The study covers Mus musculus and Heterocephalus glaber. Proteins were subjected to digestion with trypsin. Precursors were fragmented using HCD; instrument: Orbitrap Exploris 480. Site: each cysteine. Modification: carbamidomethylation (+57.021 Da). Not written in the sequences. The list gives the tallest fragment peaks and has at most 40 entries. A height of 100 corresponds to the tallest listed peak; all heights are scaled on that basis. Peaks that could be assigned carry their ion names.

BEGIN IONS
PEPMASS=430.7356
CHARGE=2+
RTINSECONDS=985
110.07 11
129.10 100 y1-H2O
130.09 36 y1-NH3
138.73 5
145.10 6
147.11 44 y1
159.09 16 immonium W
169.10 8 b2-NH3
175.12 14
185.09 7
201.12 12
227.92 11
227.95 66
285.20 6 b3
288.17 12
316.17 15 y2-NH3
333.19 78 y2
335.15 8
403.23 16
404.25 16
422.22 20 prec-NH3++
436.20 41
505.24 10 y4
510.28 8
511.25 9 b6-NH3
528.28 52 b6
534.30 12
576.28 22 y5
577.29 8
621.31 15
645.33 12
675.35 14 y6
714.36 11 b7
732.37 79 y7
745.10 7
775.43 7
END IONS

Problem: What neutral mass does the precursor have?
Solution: The neutral mass is 859.457 Da, from (m/z − 1.00728) × 2.

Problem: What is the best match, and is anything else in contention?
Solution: KGVAGDWK
Certainty: 99%